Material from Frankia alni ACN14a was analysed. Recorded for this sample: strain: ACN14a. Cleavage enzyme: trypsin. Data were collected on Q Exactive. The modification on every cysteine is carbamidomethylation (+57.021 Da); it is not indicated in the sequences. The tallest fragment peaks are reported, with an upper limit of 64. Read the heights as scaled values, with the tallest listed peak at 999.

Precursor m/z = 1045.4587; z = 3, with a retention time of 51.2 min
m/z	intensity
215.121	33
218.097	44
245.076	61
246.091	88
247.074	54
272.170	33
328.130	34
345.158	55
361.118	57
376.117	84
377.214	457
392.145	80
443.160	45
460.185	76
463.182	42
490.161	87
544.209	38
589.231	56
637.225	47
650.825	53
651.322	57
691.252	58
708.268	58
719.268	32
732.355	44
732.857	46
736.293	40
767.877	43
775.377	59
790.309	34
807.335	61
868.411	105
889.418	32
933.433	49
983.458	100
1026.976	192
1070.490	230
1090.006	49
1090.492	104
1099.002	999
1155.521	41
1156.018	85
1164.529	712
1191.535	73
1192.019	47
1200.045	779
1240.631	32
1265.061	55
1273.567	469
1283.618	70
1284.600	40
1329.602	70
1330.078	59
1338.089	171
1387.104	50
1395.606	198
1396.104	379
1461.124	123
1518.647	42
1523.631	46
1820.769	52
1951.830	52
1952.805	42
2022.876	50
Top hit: VNMDEFAMGSSTENSAYGPTRNPWDTTR (confidence 99%)
Calculated monoisotopic mass: 3133.3506 Da | Precursor error: +1.2 ppm | Cleavages seen: 17 of 27 | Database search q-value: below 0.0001 | Organism: Frankia alni | Precursor neutral mass: 3133.354 Da | Stretches of unproven order: V1-N2, T12-E13, N14-S15, G18-R21, P23-D25, T26-R28
Ion assignments:
218.097: internal NM-CO
245.076: internal DE
246.091: internal NM
247.074: internal MD
328.130: b3-NH3
345.158: b3
361.118: internal NMD
376.117: internal MDE
377.214: y3
392.145: internal DEF
443.160: b4-NH3
460.185: b4
463.182: internal DEFA
490.161: internal NMDE
589.231: b5
650.825: y11^2
651.322: y11^2+i
719.268: b6-NH3
732.355: y12^2
732.857: y12^2+i
736.293: b6
767.877: y13^2
775.377: y6
790.309: b7-NH3
807.335: b7
868.411: y15^2
889.418: y7
983.458: y17^2
1026.976: y18^2
1070.490: y19^2
1090.006: y20-H2O^2
1090.492: y20-NH3^2
1099.002: y20^2
1155.521: y21-H2O^2
1156.018: y21-NH3^2
1164.529: y21^2
1191.535: y22-NH3^2
1200.045: y22^2
1265.061: y23-NH3^2
1273.567: y23^2
1283.618: y11-NH3
1329.602: y24-NH3^2
1338.089: y24^2
1387.104: y25-NH3^2
1395.606: y25^2
1396.104: y25^2+i
1461.124: y26^2